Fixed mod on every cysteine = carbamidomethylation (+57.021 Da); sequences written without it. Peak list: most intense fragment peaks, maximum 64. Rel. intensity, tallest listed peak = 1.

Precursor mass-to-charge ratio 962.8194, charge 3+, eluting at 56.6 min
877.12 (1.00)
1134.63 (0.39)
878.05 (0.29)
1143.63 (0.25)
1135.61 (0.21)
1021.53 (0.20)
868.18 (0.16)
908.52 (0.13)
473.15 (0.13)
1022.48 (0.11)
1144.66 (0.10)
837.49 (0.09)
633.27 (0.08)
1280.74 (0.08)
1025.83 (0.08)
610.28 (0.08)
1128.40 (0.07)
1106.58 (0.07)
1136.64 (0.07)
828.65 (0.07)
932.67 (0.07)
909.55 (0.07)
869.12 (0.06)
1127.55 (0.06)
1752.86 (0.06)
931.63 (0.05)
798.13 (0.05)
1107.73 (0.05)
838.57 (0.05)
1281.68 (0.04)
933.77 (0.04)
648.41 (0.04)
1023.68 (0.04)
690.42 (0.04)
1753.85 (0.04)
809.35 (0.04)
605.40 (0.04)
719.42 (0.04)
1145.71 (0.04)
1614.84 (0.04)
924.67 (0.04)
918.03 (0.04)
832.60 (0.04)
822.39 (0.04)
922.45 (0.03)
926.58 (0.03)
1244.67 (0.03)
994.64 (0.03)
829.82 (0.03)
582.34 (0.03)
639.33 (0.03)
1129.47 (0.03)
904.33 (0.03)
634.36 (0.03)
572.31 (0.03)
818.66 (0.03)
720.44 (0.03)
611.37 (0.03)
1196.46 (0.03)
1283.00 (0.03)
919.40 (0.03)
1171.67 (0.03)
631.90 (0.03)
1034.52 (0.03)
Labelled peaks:
y7	648.41
y8	719.42
y9	832.60
y10	931.63
y12	1143.63
y12++	572.31
y13	1280.74
y16++	828.65
y17	1752.86
y17++	877.12
y22++	1127.55
b6	633.27
b7	690.42
b8	837.49
b9	908.52
b10	1021.53
b11	1134.63
y17-H2O++	868.18
b6 isotope	634.36
b8 isotope	838.57
b9 isotope	909.55
b10 isotope	1022.48
b11 isotope	1135.61
y12 isotope	1144.66
y13 isotope	1281.68
y17 isotope	1753.85
ID: (pyro)-QLAAEHGFALIPPYDHPDVIAGQGTSAK
Posterior probability: 0.99
Modifications: cyclisation to pyroglutamate on the N-terminus; Formula: C131H196N34O40; Mass error: +0.5 ppm; Matched intensity: 64%; Bond coverage: 13 of 27; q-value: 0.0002; From protein: L-threo-3-hydroxyaspartate ammonia-lyase (SRY1, P36007); Position in protein: 135-162; Measured neutral mass: 2885.436 Da

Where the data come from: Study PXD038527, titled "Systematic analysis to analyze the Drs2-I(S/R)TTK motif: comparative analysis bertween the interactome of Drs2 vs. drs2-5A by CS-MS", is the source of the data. organism=Saccharomyces cerevisiae. Conditions of this sample: material: cells; treatment: DSSO crosslinking 2.5 mM; extract: GFP-Trap pull-down. Protein digestion was performed with trypsin. Measured on LTQ Orbitrap Velos (CID). Expect fragment mass errors of up to 0.5 m/z.